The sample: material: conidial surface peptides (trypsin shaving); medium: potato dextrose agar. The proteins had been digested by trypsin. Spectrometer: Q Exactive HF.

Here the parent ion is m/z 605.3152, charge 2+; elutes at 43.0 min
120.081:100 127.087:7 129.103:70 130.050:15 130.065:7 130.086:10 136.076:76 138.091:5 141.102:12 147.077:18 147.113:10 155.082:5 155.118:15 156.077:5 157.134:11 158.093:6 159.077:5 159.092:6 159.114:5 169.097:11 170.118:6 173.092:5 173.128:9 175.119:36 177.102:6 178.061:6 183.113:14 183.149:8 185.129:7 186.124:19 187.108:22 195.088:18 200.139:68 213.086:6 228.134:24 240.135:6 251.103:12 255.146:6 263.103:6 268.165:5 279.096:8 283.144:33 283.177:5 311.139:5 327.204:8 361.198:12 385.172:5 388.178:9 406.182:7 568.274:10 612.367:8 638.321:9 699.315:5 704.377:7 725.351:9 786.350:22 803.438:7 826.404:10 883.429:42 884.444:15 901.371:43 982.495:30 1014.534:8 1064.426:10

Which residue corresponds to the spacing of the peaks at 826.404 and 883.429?
The spacing comes out at 57.025. That corresponds to glycine (G), residue mass 57.021.

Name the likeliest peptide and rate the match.
NLVGTSGFTSAR (confidence 99%)

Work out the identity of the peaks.
  120.081 imm(F)
  158.093 y1-NH3+
  175.119 y1+
  200.139 a2+
  228.134 b2+
  327.204 b3+
  638.321 y6+
  725.351 y7+
  826.404 y8+
  883.429 y9+
  982.495 y10+
Probably mixed in: FYDSMYTER/2 at m/z 606.26, with b2+ 311.139, y4+ 568.274, y5+ 699.315, y6+ 786.350, y7+ 901.371